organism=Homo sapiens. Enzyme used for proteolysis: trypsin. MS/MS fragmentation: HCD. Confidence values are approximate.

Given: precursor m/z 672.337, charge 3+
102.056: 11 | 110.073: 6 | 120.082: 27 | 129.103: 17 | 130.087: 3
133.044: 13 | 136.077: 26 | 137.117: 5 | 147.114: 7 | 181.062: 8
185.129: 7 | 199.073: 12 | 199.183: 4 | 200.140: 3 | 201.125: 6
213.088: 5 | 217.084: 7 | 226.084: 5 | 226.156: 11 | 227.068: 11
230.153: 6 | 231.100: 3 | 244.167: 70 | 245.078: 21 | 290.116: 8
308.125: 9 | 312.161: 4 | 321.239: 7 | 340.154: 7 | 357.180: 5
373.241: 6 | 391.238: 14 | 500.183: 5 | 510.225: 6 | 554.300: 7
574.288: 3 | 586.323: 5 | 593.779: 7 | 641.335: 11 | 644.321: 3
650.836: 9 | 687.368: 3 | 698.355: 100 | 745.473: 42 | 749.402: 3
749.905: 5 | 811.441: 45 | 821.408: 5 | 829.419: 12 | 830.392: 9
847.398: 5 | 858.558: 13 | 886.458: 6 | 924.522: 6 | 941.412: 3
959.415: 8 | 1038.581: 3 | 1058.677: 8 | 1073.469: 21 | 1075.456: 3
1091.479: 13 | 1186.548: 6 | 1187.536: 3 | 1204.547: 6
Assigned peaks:
* 147.11 = y1
* 244.17 = y2
* 391.24 = y3
* 554.30 = y4
* 641.34 = y5
* 698.36 = y6
* 811.44 = y7
* 924.52 = y8
* 1038.58 = y9
* 749.40 = y13^2+
* 829.42 = y14^2+
* 245.08 = b2
* 1091.48 = b9
* 1204.55 = b10
* 129.10 = y1-H2O
* 130.09 = y1-NH3
* 226.16 = y2-H2O
* 312.16 = y5-H2O^2+
* 227.07 = b2-H2O
* 340.15 = b3-H2O
* 500.18 = b4-H2O
* 959.42 = b8-H2O
* 1073.47 = b9-H2O
* 1186.55 = b10-H2O
* 1187.54 = b10-NH3
* 593.78 = b10-H2O^2+
* 102.06 = a1
* 217.08 = a2
* 213.09 = TE-H2O internal
* 230.15 = TK internal
* 231.10 = TE internal
* 290.12 = GSY-H2O internal
* 308.13 = GSY internal
* 357.18 = ENL internal
* 120.08 = imm F
* 133.04 = imm C(cam)
* 136.08 = imm Y
* 749.91 = y13^2+ 13C
Best candidate: EDLC(+57.02)TKTENLLGSYFPK, probability 0.99
Modified residues: carbamidomethylation on C4; Elemental formula: C89H139N21O30S; Monoisotopic mass: 2013.9717 Da; Protein match: Proteasome activator complex subunit 1 (PSME1, Q06323); Location: 19-35; Precursor neutral mass: 2013.989 Da; Residues the ladder does not order: E1-D2, T5-E8